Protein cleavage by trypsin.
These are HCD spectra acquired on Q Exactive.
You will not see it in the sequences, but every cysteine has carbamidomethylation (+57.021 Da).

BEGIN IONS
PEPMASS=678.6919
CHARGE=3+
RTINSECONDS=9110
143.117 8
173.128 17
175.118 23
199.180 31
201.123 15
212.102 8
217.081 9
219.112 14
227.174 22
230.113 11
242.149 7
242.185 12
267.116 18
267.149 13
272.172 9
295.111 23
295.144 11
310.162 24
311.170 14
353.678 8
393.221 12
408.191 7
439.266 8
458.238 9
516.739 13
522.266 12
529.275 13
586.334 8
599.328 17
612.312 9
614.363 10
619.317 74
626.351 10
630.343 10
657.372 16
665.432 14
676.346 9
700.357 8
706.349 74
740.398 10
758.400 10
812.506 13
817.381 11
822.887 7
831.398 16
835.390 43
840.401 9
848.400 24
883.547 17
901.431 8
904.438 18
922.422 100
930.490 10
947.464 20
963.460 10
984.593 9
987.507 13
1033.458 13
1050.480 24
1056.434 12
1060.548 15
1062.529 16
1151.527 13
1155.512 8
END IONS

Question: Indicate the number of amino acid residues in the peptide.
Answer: 19 amino acid residues.

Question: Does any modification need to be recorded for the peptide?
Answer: No, none.

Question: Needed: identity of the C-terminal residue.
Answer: Residue: arginine (R).

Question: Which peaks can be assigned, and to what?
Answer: 175.118 is y1 +R, 393.221 is y3 +AF, 522.266 is y4 +E, 619.317 is y5 +P, 310.162 is y5^2+, 706.349 is y6 +S, 353.678 is y6^2+, 835.390 is y7 +E, 922.422 is y8 +S, 1050.480 is y9 +Q, 1151.527 is y10 +T, 840.401 is y16^2+, 227.174 is b2 +IL, 665.432 is b7, 812.506 is b8 +F, 984.593 is b10 +AT, 817.381 is y7-H2O, 1033.458 is y9-NH3, 516.739 is y9-H2O^2+, 831.398 is y16-H2O^2+, 199.180 is a2, 212.102 is internal-PGG, 217.081 is internal-SE, 219.112 is internal-FA, 230.113 is internal-TQ, 242.185 is internal-LK, 311.170 is internal-PGGV, 458.238 is internal-PGGVF, 529.275 is internal-PGGVFA

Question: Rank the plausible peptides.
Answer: {"ILKPGGVFATQSESPEAFR": "99%"}

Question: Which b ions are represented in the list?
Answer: b2, b7, b8 and b10.

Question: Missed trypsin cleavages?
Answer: None were missed.

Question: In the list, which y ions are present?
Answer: y1, y3, y4, y5, y6, y7, y8, y9, y10 and y16.

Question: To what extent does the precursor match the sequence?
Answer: The calculated m/z is 678.6933, so the error is -2.1 ppm.